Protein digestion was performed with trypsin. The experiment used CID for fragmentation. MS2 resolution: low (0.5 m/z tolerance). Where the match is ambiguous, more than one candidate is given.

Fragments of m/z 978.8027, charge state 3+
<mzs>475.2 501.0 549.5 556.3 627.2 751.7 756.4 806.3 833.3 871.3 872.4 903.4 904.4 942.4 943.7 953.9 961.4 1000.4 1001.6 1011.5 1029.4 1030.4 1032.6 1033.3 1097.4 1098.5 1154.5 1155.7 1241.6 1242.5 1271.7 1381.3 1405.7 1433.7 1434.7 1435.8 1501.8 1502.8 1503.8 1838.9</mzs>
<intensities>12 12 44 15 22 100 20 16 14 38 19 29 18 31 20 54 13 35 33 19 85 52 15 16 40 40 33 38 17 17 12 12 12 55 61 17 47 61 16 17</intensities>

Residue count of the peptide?
26 residues long.

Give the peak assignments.
475.2: y3
806.3: y6
903.4: y7
1000.4: y8
1097.4: y9
1154.5: y10
1241.6: y11
1501.8: y13
751.7: y13^2
833.3: y14^2
953.9: y17^2
1032.6: y19^2
556.3: b4
627.2: b5
756.4: b6
871.3: b7
942.4: b8
1029.4: b9
1433.7: b13
1011.5: b9-18
1098.5: a10
1242.5: a12
872.4: b7+i
904.4: y7+i
1030.4: b9+i
1434.7: b13+i

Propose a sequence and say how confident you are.
[TMT6plex]-ASPAAEDASPSGYPYSGPPPPAYHYR
Confidence: almost certain